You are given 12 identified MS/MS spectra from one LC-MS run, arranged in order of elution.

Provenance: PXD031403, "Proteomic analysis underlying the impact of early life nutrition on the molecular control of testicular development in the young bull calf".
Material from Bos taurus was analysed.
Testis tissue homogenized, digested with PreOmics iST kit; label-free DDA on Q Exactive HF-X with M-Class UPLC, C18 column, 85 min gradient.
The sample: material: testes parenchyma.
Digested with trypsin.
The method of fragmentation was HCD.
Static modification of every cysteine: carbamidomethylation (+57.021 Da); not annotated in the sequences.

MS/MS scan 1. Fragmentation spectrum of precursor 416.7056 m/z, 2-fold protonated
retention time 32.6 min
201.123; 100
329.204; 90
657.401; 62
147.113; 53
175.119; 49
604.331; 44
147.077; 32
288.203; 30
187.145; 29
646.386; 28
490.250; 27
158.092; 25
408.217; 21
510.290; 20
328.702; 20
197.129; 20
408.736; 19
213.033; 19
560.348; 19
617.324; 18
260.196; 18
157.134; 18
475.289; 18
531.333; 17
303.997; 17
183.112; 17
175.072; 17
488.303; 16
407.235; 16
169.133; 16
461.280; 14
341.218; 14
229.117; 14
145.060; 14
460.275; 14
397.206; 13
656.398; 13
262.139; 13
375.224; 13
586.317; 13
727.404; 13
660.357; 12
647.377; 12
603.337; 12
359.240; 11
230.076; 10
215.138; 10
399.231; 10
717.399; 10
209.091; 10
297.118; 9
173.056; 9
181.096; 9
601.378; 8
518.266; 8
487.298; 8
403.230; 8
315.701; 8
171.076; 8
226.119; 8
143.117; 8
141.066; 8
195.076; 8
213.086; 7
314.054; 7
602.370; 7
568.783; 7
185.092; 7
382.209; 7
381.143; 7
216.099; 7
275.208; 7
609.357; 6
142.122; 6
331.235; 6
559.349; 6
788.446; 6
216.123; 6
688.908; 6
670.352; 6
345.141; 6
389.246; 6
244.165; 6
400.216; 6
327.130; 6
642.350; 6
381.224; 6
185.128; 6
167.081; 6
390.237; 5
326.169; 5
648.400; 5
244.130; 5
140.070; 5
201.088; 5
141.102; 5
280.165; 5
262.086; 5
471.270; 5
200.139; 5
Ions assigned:
- 147.113: y1
- 262.139: y2
- 375.224: y3
- 490.250: y4
- 603.337: y5
- 660.357: y6
- 173.056: b2
- 230.076: b3
- 244.130: y2-18
- 642.350: y6-18
- 145.060: a2
Putative peptide: DGGLDLDK
Confidence: 0.90
Calculated monoisotopic mass: 831.3974 Da
Explained intensity: 12%
Bonds covered: 6 of 7
Measured neutral mass: 831.397 Da
Order not fixed by the main ion series: D1-G2
Likely also present: SSPVEALK/2 at m/z 415.73, with b2 175.072, y2 260.196, y3 331.235, y4 460.275, y5 559.349, y6 656.398

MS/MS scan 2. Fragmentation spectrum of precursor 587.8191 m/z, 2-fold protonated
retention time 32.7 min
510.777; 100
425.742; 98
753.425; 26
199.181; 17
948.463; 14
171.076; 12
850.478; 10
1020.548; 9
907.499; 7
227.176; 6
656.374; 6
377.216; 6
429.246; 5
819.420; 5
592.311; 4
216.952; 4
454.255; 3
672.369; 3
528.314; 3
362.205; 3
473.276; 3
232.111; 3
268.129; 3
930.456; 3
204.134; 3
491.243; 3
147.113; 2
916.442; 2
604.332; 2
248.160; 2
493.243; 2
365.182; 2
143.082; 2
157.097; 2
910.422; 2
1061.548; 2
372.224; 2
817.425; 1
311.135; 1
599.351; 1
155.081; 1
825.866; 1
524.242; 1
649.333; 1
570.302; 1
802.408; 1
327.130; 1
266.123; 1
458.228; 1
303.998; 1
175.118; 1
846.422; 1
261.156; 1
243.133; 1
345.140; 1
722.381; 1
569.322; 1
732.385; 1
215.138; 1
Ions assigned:
- 147.113: y1
- 261.156: y2
- 362.205: y3
- 491.243: y4
- 604.332: y5
- 732.385: y6
- 819.420: y7
- 948.463: y8
- 1061.548: y9
- 227.176: b2
- 930.456: y8-18
- 199.181: a2
Putative peptide: LIESQIETNK
Confidence: 0.90
Calculated monoisotopic mass: 1173.6241 Da
Explained intensity: 15%
Bonds covered: 9 of 9
Measured neutral mass: 1173.624 Da
Order not fixed by the main ion series: none

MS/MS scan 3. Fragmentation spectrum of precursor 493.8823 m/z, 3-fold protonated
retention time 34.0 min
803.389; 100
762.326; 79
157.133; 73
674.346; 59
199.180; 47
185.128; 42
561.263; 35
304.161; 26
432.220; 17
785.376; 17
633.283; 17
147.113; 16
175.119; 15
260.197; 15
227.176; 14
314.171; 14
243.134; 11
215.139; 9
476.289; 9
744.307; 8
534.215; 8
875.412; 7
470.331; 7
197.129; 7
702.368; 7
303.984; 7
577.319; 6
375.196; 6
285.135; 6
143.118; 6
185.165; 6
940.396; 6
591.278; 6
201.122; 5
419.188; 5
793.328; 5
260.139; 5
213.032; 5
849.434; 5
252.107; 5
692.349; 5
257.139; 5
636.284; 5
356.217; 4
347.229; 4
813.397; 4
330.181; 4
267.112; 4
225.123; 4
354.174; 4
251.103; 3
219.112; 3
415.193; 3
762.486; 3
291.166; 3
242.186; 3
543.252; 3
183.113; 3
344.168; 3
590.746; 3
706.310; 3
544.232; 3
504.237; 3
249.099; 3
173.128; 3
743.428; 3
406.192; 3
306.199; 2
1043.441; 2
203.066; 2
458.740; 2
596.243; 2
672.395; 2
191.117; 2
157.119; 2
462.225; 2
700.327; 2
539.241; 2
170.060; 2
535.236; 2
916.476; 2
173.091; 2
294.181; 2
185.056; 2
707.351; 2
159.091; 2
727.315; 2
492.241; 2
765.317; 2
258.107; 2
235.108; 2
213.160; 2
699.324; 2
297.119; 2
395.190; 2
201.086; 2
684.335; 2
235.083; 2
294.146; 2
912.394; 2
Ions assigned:
- 175.119: y1
- 304.161: y2
- 375.196: y3
- 504.237: y4
- 591.278: y5
- 706.310: y6
- 793.328: y7
- 940.396: y8
- 596.243: y10^2
- 539.241: b4
- 260.139: a2
- 159.091: W immonium
Putative peptide: TWNHFSDSEAER selected as M+1
Confidence: 0.90
Calculated monoisotopic mass: 1477.6222 Da
Explained intensity: 9%
Bonds covered: 9 of 11
Measured neutral mass: 1478.625 Da (M+1 peak)
Order not fixed by the main ion series: T1-W2, N3-H4

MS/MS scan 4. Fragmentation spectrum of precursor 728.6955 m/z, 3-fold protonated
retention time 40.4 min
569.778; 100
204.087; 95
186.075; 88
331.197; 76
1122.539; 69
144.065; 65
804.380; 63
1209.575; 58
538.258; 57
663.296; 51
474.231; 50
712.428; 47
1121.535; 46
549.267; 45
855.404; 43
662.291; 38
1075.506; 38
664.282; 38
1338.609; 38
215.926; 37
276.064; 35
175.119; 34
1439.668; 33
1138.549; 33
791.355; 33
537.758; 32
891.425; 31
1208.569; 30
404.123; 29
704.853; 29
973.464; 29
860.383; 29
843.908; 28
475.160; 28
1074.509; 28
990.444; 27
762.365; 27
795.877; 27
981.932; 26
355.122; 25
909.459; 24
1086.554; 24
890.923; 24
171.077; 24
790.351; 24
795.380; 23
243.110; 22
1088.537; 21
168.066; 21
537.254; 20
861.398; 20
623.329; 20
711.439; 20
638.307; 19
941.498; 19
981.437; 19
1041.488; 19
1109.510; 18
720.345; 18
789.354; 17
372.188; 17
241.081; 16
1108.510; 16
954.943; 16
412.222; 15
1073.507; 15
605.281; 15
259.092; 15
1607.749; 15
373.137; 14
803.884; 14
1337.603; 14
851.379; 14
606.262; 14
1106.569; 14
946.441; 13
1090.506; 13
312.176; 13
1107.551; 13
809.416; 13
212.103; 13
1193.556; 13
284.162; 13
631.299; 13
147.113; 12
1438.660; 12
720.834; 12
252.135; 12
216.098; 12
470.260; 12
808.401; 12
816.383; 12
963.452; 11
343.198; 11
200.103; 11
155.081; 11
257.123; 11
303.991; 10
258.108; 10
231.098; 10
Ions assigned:
- 175.119: y1
- 252.135: y4^2
- 816.383: y7
- 1041.488: y10
- 1138.549: y11
- 569.778: y11^2
- 795.380: y15^2
- 843.908: y16^2
- 243.110: b2
- 855.404: y8-18
- 1121.535: y11-17
- 795.877: y15^2 isotope
Putative peptide: NQIAAPPPQEPPAGPSEAEQR
Confidence: 0.90
Calculated monoisotopic mass: 2183.0607 Da
Explained intensity: 15%
Bonds covered: 8 of 20
Measured neutral mass: 2183.065 Da
Order not fixed by the main ion series: N1-Q2, I3-A5, P7-E10, P12-G14, P15-E17, A18-Q20

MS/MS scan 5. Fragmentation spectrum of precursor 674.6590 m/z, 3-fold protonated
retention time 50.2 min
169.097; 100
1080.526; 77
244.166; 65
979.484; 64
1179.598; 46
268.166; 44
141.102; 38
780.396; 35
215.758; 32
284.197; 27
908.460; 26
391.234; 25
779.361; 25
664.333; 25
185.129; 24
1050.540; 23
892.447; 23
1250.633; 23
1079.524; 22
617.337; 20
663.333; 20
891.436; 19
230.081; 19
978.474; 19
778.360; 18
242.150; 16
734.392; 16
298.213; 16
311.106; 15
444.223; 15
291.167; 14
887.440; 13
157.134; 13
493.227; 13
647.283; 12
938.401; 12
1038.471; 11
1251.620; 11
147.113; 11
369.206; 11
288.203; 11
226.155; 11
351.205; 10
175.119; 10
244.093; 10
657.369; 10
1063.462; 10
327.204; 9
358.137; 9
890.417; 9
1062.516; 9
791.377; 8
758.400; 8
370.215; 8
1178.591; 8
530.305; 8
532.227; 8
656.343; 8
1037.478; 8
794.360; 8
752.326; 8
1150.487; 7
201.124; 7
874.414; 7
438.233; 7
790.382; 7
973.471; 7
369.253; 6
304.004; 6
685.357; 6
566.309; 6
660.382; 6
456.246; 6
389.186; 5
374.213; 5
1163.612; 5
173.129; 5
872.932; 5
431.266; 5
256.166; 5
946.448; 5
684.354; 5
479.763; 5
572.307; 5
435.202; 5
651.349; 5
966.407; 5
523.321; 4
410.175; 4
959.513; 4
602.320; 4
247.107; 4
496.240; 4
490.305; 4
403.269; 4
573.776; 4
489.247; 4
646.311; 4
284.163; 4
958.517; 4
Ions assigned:
- 175.119: y1
- 374.213: y3
- 489.247: y4
- 602.320: y5
- 790.382: y7
- 887.440: y8
- 444.223: y8^2
- 389.186: b7^2
- 496.240: b9^2
- 973.471: b9-18
Putative peptide: GFHQLHGVDGSPGMLDQAR
Confidence: 0.90
Calculated monoisotopic mass: 2020.9537 Da
Explained intensity: 5%
Bonds covered: 8 of 18
Measured neutral mass: 2020.955 Da
Order not fixed by the main ion series: G1-G7, V8-D9, G10-S11, G13-M14, Q17-A18
Likely also present: ALIAAQYSGAQVR/2 at m/z 674.37, with b2 185.129, b3 298.213, y5 530.305, y6 617.337, y7 780.396, y8 908.460, y11 1163.612

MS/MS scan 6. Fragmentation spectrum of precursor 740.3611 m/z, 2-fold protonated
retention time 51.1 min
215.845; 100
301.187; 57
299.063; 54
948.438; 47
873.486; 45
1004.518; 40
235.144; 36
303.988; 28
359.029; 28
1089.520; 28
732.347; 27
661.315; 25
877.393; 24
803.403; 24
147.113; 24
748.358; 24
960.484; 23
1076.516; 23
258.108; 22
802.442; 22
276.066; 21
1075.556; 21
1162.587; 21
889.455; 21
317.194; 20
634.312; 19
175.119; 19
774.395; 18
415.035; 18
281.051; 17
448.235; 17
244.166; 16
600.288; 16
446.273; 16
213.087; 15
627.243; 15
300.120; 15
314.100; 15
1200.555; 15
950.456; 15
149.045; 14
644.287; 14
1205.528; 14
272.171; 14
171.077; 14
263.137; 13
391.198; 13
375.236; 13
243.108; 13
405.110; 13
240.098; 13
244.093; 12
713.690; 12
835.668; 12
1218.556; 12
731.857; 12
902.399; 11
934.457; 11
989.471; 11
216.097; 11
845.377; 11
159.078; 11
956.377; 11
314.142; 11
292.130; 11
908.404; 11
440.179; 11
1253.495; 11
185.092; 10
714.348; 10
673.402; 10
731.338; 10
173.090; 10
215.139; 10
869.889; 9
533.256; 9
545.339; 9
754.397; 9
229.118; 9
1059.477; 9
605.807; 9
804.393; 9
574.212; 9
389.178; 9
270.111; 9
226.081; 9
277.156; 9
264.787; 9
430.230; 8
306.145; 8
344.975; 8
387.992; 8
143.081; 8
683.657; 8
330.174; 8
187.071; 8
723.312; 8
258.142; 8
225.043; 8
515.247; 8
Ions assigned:
- 175.119: y1
- 375.236: y3
- 446.273: y4
- 545.339: y5
- 673.402: y6
- 802.442: y7
- 873.486: y8
- 1004.518: y9
- 1075.556: y10
- 1162.587: y11
- 1218.556: b12
- 171.077: b2-18
- 300.120: b3-18
- 1200.555: b12-18
Putative peptide: STESAMAEQVALSR
Confidence: 0.99
Calculated monoisotopic mass: 1478.7035 Da
Explained intensity: 16%
Bonds covered: 11 of 13
Measured neutral mass: 1478.708 Da
Order not fixed by the main ion series: S1-E3
Likely also present: DCEQAENWMAAR/2 at m/z 740.80, with b2 276.066, y3 317.194, b3 405.110, y4 448.235, y5 634.312, y6 748.358, y7 877.393, y8 948.438

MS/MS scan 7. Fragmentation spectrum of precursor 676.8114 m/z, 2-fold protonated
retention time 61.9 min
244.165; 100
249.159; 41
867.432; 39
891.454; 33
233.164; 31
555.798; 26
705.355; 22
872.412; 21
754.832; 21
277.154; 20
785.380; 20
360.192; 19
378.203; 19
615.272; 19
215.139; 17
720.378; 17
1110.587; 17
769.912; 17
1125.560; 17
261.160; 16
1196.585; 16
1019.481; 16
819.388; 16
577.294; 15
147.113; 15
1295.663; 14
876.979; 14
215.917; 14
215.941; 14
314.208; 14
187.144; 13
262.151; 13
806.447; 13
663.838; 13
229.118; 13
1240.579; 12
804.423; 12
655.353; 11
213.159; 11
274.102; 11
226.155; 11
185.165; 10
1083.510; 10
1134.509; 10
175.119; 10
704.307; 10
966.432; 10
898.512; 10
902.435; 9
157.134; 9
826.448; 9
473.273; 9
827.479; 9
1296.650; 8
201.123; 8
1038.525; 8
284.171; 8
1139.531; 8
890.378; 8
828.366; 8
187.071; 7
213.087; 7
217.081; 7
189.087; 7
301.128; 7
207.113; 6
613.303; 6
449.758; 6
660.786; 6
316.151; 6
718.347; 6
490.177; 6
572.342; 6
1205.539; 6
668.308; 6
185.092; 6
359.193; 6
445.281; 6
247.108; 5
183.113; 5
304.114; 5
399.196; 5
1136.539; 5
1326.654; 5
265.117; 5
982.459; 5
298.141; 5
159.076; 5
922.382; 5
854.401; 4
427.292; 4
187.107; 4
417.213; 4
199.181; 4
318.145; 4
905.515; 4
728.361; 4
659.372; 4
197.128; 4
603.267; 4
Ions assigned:
- 175.119: y1
- 718.347: y5
- 819.388: y6
- 966.432: y7
- 1136.539: y9
- 217.081: b2
- 274.102: b3
- 902.435: y7-64
- 189.087: a2
Putative peptide: SEGIM(ox)TWELDR
Confidence: 0.90
Calculated monoisotopic mass: 1351.6078 Da
Explained intensity: 7%
Bonds covered: 6 of 10
Measured neutral mass: 1351.608 Da
Order not fixed by the main ion series: S1-E2, W7-D10
Likely also present: IDSFSVQSLDSR/2 at m/z 677.34, with b2 229.118, y2 262.151, b3 316.151, y5 577.294, y6 705.355, y7 804.423, y8 891.454, y9 1038.525, y11 1240.579

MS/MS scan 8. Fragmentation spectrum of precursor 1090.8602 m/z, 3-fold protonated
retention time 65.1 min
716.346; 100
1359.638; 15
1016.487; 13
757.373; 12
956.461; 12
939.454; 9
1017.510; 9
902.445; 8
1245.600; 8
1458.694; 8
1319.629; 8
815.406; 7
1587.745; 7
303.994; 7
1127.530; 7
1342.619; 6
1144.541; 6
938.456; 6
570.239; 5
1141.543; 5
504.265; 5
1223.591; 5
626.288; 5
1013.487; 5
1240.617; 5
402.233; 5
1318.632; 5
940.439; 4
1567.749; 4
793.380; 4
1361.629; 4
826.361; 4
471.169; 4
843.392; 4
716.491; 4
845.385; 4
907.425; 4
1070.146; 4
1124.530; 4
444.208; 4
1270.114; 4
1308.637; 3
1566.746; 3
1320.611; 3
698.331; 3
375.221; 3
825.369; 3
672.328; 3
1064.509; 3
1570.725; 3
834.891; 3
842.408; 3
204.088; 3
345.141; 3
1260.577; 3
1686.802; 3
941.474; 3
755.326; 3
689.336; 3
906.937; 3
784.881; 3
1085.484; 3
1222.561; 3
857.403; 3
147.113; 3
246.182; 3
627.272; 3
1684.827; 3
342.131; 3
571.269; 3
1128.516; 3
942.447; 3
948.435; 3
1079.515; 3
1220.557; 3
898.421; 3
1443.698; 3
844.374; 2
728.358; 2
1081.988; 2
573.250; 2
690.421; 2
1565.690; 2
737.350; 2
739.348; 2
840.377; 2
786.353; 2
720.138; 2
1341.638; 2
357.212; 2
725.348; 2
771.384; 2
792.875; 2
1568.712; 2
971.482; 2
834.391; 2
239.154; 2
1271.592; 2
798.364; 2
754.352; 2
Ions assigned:
- 147.113: y1
- 246.182: y2
- 375.221: y3
- 504.265: y4
- 716.346: y6
- 815.406: y7
- 902.445: y8
- 1016.487: y9
- 1144.541: y10
- 1245.600: y11
- 1359.638: y12
- 1458.694: y13
- 1587.745: y14
- 1686.802: y15
- 1443.698: y26^2
- 843.392: b7
- 956.461: b8
- 1013.487: b9
- 1141.543: b10
- 571.269: b10^2
- 1240.617: b11
- 1341.638: b12
- 792.875: b14^2
- 842.408: b15^2
- 906.937: b16^2
- 357.212: y3-18
- 698.331: y6-18
- 1127.530: y10-17
- 1342.619: y12-17
- 1570.725: y14-17
- 834.891: y15-18^2
- 239.154: b2-18
- 626.288: b5-17
- 754.352: b6-18
- 755.326: b6-17
- 825.369: b7-18
- 826.361: b7-17
- 938.456: b8-18
- 939.454: b8-17
- 1124.530: b10-17
- 1223.591: b11-17
- 1566.746: b14-18
- 1567.749: b14-17
- 898.421: b16-17^2
- 342.131: int PDE
- 345.141: int TDQ
- 444.208: int QVTD
- 471.169: int PDEE
- 570.239: int PDEEV
- 793.380: b14^2 isotope
Putative peptide: QKQEEEALGQVTDQVEVNTQNSVPDEEVK
Confidence: 0.99
Calculated monoisotopic mass: 3269.5535 Da
Explained intensity: 67%
Bonds covered: 21 of 28
Measured neutral mass: 3269.559 Da
Order not fixed by the main ion series: Q1-Q3, E4-A7, D13-Q14, P24-D25

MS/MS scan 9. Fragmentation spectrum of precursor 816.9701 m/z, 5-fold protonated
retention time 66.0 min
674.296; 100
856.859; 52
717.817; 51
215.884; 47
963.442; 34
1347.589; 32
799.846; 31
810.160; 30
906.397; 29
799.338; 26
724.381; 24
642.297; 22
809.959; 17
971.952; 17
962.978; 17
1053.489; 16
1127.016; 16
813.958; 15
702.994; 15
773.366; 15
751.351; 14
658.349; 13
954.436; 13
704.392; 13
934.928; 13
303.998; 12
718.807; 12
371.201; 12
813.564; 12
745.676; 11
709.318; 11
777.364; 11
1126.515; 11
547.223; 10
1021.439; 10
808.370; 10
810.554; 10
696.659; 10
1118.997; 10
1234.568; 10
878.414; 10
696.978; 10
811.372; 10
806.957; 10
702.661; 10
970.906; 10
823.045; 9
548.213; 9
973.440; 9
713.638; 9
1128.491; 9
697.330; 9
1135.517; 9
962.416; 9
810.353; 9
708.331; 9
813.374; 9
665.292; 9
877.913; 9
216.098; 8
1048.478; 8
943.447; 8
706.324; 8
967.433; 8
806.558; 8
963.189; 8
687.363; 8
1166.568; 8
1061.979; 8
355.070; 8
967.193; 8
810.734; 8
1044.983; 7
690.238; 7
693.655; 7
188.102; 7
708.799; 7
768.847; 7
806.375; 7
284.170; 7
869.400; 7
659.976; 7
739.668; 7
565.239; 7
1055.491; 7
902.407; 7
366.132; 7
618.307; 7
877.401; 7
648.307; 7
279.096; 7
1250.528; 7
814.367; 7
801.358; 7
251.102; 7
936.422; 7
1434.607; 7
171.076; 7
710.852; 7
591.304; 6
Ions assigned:
- 284.170: y2
- 371.201: y3
- 658.349: y6
- 773.366: y7
- 1048.478: y9
- 1250.528: y11
- 1347.589: y12
- 674.296: y12^2
- 1434.607: y13
- 717.817: y13^2
- 799.338: y14^2
- 856.859: y15^2
- 906.397: y16^2
- 970.906: y17^2
- 1021.439: y18^2
- 713.638: y19^3
- 216.098: b2
- 565.239: b5
- 943.447: b18^2
- 971.952: b19^2
- 648.307: b19^3
- 1135.517: b22^2
- 973.440: b28^3
- 642.297: y12-64^2
- 665.292: y12-18^2
- 708.799: y13-18^2
- 962.416: y17-17^2
- 547.223: b5-18
- 548.213: b5-17
- 902.407: b9-17
- 706.324: b14-17^2
- 877.913: b17-17^2
- 934.928: b18-17^2
- 963.442: b19-17^2
- 1126.515: b22-18^2
- 1127.016: b22-17^2
- 188.102: a2
- 813.374: p-18^5
- 813.564: p-17^5
- 251.102: int YS
- 279.096: int DY
- 366.132: int DYS
- 690.238: int PSDM(ox)QD
- 799.846: y14^2 isotope
- 878.414: b17-17^2 isotope
Putative peptide: QSPDHPTVGAGMLHITENGPTEVDYSPSDM(ox)QDSSLSHK
Confidence: 0.90
Calculated monoisotopic mass: 4079.8113 Da
Explained intensity: 55%
Bonds covered: 18 of 37
Measured neutral mass: 4079.814 Da
Order not fixed by the main ion series: Q1-S2, P3-H5, P6-N18, M30-Q31, S33-L35, H37-K38

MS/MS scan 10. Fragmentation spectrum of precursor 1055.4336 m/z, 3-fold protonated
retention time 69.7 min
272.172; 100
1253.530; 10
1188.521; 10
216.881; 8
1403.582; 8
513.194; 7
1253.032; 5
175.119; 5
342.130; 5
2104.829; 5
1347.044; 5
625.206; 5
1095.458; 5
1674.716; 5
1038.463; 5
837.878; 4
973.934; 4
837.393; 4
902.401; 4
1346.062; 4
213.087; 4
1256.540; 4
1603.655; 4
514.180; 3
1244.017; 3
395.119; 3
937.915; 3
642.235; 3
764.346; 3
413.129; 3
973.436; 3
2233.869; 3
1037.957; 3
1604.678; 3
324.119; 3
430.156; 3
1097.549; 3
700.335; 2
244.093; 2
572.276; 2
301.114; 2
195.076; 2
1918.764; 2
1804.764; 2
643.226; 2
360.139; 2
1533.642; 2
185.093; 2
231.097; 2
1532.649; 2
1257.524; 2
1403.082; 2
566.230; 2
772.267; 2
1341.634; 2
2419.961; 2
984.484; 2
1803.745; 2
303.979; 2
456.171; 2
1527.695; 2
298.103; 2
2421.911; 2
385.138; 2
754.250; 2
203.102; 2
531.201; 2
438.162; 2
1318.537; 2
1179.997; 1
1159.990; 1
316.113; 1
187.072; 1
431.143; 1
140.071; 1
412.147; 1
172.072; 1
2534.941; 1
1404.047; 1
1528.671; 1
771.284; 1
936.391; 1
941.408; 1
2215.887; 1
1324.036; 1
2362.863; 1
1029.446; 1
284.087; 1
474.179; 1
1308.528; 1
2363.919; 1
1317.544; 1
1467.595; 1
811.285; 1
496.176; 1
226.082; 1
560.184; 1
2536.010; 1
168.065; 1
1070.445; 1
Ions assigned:
- 175.119: y1
- 272.172: y2
- 572.276: y5
- 700.335: y6
- 837.393: y7
- 1097.549: y9
- 1341.634: y11
- 1527.695: y13
- 764.346: y13^2
- 837.878: y14^2
- 902.401: y15^2
- 937.915: y16^2
- 973.436: y17^2
- 1037.957: y18^2
- 1095.458: y19^2
- 1159.990: y20^2
- 1188.521: y21^2
- 1253.032: y22^2
- 1317.544: y23^2
- 1346.062: y24^2
- 1403.082: y25^2
- 1467.595: y26^2
- 231.097: b2
- 360.139: b3
- 474.179: b4
- 531.201: b5
- 1029.446: y18-17^2
- 1179.997: y21-17^2
- 1244.017: y22-18^2
- 1308.528: y23-18^2
- 213.087: b2-18
- 342.130: b3-18
- 456.171: b4-18
- 513.194: b5-18
- 514.180: b5-17
- 642.235: b6-18
- 643.226: b6-17
- 771.284: b7-18
- 772.267: b7-17
- 203.102: a2
- 172.072: int NG
- 187.072: int GE
- 226.082: int EN-18
- 244.093: int EN
- 298.103: int GEE-18
- 301.114: int ENG
- 316.113: int GEE
- 430.156: int ENGE
- 431.143: int EGED
- 973.934: y17^2 isotope
- 1038.463: y18^2 isotope
- 1253.530: y22^2 isotope
Putative peptide: ETENGEEGEDEAAEFGEEDLFHQQGDPR
Confidence: 0.99
Calculated monoisotopic mass: 3163.2763 Da
Explained intensity: 69%
Bonds covered: 21 of 27
Measured neutral mass: 3163.279 Da
Order not fixed by the main ion series: E1-T2, G16-E17, E18-D19, L20-F21, Q24-D26

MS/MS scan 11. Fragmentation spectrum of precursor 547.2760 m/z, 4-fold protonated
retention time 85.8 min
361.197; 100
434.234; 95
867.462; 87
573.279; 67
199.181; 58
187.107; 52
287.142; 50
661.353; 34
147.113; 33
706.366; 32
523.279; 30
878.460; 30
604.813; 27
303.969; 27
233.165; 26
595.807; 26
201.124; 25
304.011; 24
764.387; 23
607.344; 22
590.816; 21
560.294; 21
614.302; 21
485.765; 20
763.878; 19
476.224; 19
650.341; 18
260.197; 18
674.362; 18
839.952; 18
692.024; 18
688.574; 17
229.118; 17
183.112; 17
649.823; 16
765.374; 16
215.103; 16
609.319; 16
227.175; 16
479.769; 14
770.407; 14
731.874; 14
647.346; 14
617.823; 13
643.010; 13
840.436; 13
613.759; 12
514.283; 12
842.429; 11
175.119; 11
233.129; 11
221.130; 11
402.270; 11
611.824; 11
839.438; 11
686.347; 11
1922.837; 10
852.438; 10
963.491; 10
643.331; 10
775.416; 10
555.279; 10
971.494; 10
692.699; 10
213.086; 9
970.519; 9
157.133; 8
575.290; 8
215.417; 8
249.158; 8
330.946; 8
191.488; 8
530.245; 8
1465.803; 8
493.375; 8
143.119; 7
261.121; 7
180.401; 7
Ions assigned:
- 175.119: y1
- 361.197: y2
- 476.224: y3
- 573.279: y4
- 287.142: y4^2
- 479.769: b8^2
- 523.279: b9^2
- 604.813: b10^2
- 661.353: b11^2
- 514.283: b9-18^2
- 595.807: b10-18^2
Putative peptide: VPLLHNFHSYLYEPDWR
Confidence: 0.99
Calculated monoisotopic mass: 2185.0745 Da
Explained intensity: 24%
Bonds covered: 8 of 16
Measured neutral mass: 2185.075 Da
Order not fixed by the main ion series: V1-H8, Y12-E13

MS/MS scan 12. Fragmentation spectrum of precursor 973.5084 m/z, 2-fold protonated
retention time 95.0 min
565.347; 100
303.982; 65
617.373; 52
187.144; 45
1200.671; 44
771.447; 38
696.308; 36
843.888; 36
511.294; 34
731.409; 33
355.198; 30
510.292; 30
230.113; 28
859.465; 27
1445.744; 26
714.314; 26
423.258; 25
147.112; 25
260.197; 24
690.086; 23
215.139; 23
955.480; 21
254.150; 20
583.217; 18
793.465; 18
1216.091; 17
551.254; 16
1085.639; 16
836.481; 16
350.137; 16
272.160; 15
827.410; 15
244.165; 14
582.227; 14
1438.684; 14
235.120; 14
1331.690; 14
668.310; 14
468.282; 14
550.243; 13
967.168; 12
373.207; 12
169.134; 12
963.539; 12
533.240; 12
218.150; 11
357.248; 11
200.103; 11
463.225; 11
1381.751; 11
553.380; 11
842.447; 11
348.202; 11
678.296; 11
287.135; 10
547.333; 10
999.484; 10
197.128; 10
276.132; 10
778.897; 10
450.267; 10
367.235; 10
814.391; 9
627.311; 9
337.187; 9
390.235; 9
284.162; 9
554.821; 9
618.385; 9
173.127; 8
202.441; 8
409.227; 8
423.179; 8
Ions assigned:
- 147.112: y1
- 260.197: y2
- 617.373: y5
- 731.409: y6
- 859.465: y7
- 1085.639: y9
- 1200.671: y10
- 1331.690: y11
- 1445.744: y12
- 215.139: b2
- 373.207: b4
- 842.447: y7-17
- 1381.751: y12-64
- 778.897: y13-17^2
- 197.128: b2-18
- 284.162: b3-18
- 355.198: b4-18
- 187.144: a2
- 254.150: int ISA-18
- 272.160: int ISA
- 287.135: int SAQ
Putative peptide: TISAQNMDILQNPLM(ox)IK
Confidence: 0.99
Calculated monoisotopic mass: 1945.0013 Da
Explained intensity: 33%
Bonds covered: 11 of 16
Measured neutral mass: 1945.002 Da
Order not fixed by the main ion series: T1-I2, S3-A4, P13-M15